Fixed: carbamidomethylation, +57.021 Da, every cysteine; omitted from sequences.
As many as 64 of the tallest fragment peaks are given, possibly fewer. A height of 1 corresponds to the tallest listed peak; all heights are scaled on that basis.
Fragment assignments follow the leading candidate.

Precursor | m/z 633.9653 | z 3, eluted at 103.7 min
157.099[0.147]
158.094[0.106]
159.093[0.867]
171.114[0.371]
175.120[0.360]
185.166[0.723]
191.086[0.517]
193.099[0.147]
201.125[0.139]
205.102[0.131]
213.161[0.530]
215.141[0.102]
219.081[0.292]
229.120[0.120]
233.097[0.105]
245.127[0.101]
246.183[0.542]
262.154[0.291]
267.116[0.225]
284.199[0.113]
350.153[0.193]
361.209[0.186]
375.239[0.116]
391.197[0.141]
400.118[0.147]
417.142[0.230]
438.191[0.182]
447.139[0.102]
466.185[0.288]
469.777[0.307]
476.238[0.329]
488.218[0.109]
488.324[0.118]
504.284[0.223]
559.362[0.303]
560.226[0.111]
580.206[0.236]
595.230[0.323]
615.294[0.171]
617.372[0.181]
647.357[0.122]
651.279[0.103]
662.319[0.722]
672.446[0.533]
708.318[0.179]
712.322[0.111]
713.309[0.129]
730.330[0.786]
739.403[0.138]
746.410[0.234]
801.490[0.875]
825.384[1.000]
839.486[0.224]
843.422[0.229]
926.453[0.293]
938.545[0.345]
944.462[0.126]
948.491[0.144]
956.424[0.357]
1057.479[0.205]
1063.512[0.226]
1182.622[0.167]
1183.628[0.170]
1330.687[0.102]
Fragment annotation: 159.093 [imm(W)], 171.114 [b1], 246.183 [y2], 284.199 [b2], 361.209 [y3], 417.142 [internal-WDD], 447.139 [internal-TDDD], 476.238 [y4], 580.206 [internal-YWDD], 662.319 [y5], 712.322 [b6-H2O], 713.309 [b6-NH3], 730.330 [b6], 825.384 [y6], 843.422 [b7], 926.453 [b8-H2O], 944.462 [b8], 956.424 [y7], 1057.479 [y8]
Rank 1: (ac)-KITDDDLTMYWDDVK
Confidence: 90%
PTMs: acetylation on the N-terminus
Calculated mass: 1898.8608 Da
Mass error: +7.0 ppm
Backbone bonds with an ion: 10 of 14
Measured neutral mass: 1898.874 Da
Residues the ladder does not order: T3-D6, V14-K15

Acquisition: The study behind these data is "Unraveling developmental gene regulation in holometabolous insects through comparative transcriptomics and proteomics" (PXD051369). Origin (species): Bombyx mori. Sample conditions: material: whole animal; time: egg, freshly laid (white); stage: egg. Protein cleavage by trypsin. The fragmentation method was HCD, and the measurements were made on Orbitrap Exploris 480.